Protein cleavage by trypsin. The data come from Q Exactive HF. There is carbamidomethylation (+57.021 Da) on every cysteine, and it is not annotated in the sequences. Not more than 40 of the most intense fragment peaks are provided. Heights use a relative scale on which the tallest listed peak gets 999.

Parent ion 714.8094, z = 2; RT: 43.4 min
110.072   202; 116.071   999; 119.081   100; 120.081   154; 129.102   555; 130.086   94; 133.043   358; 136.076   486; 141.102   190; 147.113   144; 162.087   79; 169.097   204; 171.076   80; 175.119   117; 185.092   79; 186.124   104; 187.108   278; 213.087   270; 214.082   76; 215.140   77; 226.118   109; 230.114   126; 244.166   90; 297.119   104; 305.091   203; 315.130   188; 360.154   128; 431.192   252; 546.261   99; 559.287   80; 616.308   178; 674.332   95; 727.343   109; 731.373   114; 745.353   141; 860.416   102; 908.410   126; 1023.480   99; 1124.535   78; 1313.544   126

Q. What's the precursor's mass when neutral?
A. With 1.00728 as the proton mass, (m/z − 1.00728) × 2 = 1427.604 Da.

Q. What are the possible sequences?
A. SGCTYEGKPDFAP
Posterior probability: 99%

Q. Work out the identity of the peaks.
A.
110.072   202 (?); 116.071   999 (y1); 119.081   100 (?); 120.081   154 (Imm-F); 129.102   555 (?); 130.086   94 (?); 133.043   358 (Imm-C(cam)); 136.076   486 (Imm-Y); 141.102   190 (?); 147.113   144 (?); 162.087   79 (?); 169.097   204 (y2-H2O); 171.076   80 (?); 175.119   117 (?); 185.092   79 (int. PD-CO); 186.124   104 (int. GK); 187.108   278 (y2); 213.087   270 (int. PD); 214.082   76 (?); 215.140   77 (?); 226.118   109 (?); 230.114   126 (?); 244.166   90 (?); 297.119   104 (?); 305.091   203 (b3); 315.130   188 (?); 360.154   128 (int. PDF); 431.192   252 (y4-H2O); 546.261   99 (y5); 559.287   80 (?); 616.308   178 (?); 674.332   95 (?); 727.343   109 (?); 731.373   114 (y7); 745.353   141 (?); 860.416   102 (y8); 908.410   126 (?); 1023.480   99 (y9); 1124.535   78 (y10); 1313.544   126 (b12)